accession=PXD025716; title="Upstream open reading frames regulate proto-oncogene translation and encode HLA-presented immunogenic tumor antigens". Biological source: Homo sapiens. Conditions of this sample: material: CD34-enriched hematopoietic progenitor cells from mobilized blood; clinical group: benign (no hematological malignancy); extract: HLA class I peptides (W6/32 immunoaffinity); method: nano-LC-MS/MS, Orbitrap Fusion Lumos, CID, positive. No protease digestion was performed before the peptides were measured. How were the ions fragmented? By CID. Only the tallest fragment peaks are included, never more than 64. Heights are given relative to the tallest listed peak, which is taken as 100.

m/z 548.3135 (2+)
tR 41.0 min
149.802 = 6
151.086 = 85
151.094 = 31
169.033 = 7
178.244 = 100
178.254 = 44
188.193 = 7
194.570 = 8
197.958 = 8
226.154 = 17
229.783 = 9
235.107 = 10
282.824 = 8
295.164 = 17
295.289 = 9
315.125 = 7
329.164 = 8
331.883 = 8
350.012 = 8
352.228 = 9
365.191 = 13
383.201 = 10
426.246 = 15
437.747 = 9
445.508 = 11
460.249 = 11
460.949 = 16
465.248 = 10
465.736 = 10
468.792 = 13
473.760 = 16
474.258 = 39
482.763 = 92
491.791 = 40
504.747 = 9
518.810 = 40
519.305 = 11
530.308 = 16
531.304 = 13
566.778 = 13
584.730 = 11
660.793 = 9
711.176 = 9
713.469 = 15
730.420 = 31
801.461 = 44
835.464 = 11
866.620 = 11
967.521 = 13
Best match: KPKTFQAYL
Est. probability: 98%
Modified residues: none; Theoretical neutral mass: 1094.6124 Da; Precursor mass error: +0.0 ppm; Explained intensity: 24%; Bond coverage: 5 of 8; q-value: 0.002; From protein: Protein yippee-like 3 (YPEL3, P61236); Residues: 6-14; Organism: Homo sapiens; Precursor neutral mass: 1094.612 Da
Marked peaks: y2 = 295.164 | y8 = 967.521 | b2 = 226.154 | b6 = 730.420 | b7 = 801.461 | b8 2+ = 482.763 | b8-H2O 2+ = 473.760